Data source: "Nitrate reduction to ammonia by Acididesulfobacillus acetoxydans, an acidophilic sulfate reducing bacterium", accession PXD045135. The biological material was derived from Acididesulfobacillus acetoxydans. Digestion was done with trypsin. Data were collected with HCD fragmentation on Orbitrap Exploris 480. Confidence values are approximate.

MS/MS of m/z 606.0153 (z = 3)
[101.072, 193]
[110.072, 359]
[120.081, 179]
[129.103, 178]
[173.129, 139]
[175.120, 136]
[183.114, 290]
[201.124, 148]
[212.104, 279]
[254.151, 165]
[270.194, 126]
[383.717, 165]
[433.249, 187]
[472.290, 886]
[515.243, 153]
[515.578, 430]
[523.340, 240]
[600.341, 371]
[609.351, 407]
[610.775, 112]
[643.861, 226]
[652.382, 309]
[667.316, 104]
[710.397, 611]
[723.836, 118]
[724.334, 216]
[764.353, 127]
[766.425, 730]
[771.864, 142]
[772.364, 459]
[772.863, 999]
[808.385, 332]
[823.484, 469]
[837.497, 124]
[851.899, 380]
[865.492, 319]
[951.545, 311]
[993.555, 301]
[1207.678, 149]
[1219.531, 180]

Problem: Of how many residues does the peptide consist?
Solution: A total of 16 residues.

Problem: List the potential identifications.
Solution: RLPGVENVQLTHPSIR (prob. 99%)

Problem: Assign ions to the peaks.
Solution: Q immonium 101.072, H immonium 110.072, int. SI-CO 173.129, y1 175.120, int. SI-H2O 183.114, int. SI 201.124, int. PGV 254.151, b2 270.194, b7²⁺ 383.717, b8²⁺ 433.249, y4 472.290, b5 523.340, p-NH3³⁺ 600.341, y5 609.351, b6 652.382, y6 710.397, b7 766.425, y7 823.484, a8 837.497, b8 865.492, y8 951.545, b9 993.555, b11 1207.678

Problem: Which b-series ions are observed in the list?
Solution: b2, b5, b6, b7, b8, b9 and b11.

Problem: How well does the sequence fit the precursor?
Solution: Calculated m/z: 606.0111; error: +6.9 ppm.

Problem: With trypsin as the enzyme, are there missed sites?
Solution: Uncut after R1; total 1.

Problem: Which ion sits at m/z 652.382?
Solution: m/z 652.382 represents b6, namely the first 6 residues (RLPGVE), charge 1+.